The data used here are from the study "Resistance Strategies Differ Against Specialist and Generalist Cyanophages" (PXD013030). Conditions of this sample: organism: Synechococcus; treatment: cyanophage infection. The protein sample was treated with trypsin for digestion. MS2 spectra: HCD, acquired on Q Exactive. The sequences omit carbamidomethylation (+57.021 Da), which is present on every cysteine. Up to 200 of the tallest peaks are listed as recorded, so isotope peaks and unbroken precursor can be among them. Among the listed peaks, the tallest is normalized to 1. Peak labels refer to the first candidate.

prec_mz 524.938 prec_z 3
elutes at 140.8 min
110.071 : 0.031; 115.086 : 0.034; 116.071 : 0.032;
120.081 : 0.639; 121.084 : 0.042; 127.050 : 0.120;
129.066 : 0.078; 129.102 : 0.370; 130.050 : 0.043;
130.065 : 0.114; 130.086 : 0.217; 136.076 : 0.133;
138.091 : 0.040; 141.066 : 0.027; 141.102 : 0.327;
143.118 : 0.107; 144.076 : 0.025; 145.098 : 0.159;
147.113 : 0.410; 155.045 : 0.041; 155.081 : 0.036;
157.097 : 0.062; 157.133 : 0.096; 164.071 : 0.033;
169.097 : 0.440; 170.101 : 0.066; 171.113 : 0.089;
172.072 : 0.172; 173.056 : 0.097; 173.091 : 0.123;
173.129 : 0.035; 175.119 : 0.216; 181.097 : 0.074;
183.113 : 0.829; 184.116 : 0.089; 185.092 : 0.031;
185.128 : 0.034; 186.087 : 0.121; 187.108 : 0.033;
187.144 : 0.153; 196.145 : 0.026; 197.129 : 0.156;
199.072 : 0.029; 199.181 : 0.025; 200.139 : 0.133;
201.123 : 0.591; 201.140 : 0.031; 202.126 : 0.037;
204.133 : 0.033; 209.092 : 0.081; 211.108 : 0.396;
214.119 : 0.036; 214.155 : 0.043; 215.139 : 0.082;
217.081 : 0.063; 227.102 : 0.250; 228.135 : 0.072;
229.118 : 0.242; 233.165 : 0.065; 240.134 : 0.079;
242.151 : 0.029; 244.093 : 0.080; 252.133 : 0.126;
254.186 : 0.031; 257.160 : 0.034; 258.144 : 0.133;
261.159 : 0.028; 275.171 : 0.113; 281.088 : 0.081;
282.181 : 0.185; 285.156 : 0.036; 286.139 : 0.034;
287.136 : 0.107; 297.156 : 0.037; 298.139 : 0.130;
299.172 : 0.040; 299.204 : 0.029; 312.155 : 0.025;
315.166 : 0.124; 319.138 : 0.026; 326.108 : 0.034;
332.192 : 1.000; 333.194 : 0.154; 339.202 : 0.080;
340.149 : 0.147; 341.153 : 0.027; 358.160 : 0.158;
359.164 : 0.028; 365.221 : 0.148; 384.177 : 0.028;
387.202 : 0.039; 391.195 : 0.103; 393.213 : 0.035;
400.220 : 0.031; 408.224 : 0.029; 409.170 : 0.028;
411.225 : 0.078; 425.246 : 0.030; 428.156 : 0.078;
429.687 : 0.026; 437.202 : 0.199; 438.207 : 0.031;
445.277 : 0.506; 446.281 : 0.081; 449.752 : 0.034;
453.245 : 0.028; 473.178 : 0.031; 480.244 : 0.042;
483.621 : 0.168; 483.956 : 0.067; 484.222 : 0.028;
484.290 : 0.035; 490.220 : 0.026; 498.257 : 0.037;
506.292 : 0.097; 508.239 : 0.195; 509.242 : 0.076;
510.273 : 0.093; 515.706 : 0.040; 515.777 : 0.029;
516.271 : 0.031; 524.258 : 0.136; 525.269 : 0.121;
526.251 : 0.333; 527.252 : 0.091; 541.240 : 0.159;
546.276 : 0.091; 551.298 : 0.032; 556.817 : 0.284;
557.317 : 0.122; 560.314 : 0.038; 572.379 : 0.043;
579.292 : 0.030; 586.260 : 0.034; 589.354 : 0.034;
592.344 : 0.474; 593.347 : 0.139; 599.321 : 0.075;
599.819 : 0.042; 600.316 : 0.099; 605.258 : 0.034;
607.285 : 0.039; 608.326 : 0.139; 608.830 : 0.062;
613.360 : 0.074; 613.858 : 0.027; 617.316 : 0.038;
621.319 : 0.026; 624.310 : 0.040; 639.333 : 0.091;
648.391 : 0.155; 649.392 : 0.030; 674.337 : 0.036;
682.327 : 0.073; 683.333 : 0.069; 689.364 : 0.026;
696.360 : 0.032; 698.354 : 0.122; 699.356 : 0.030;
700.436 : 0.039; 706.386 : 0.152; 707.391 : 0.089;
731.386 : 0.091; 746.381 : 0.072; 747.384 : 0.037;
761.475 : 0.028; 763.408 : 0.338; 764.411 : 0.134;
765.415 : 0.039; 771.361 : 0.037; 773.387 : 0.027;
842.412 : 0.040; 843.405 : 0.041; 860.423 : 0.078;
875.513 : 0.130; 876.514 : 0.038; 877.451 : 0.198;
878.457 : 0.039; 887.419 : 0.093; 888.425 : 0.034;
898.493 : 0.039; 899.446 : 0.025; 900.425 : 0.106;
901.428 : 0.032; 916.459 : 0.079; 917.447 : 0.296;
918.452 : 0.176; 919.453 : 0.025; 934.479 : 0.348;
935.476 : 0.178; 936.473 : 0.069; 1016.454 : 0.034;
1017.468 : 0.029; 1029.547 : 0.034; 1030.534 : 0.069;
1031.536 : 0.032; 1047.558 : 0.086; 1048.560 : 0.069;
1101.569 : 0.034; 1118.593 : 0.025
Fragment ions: y1 147.113; y2 275.171; y2^2 138.091; y3 332.192; y4 445.277; y5 592.344; y6 706.386; y7 763.408; y8 877.451; y9 934.479; y10 1047.558; y11 1118.593; y12^2 608.326; b2 229.118; b3 358.160; b6 639.333; b7 696.360; y1-H2O 129.102; y1-NH3 130.086; y2-H2O 257.160; y2-NH3 258.144; y3-NH3 315.166; y6-NH3 689.364; y7-NH3 746.381; y8-NH3 860.423; y9-NH3 917.447; y10-NH3 1030.534; y11-NH3 1101.569; b2-H2O 211.108; b3-H2O 340.149; b4-H2O 437.202; b5-H2O 508.239; b6-H2O 621.319; a2 201.123; internal PA-CO 141.102; internal LG-CO 143.118; internal GN-CO 144.076; internal AL-CO 157.133; internal PA 169.097; internal LG 171.113; internal GN 172.072; internal AL 185.128; internal GQ 186.087; internal EP-H2O 209.092; internal EP 227.102; internal FL-CO 233.165; internal ALG 242.151; internal FL 261.159; internal PAL 282.181; internal LGN 285.156; internal EPA 298.139; internal LGQ 299.172; internal GNF 319.138; internal PALG 339.202; internal EPAL 411.225; internal PALGN 453.245; imm F 120.081; imm F 13C 121.084; internal PA 13C 170.101; a2 13C 202.126; y3 13C 333.194; b3-H2O 13C 341.153; b3 13C 359.164; b4-H2O 13C 438.207; y4 13C 446.281; b5-H2O 13C 509.242; y5 13C 593.347; y12^2 13C 608.830; y6 13C 707.391; y7-NH3 13C 747.384; y7 13C 764.411; y7 13C2 765.415; y8 13C 878.457; y9-NH3 13C 918.452; y9-NH3 13C2 919.453; y9 13C 935.476; y9 13C2 936.473; y10-NH3 13C 1031.536; y10 13C 1048.560
Interpretation: EVEPALGNGNFLGQK
Conf.: high
Modified residues: none
Formula: C69H109N19O23
Monoisotopic mass: 1571.7944 Da
Explained intensity: 58%
Cleavages seen: 13 of 14
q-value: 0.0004
Residues whose order the peaks leave open: E1-V2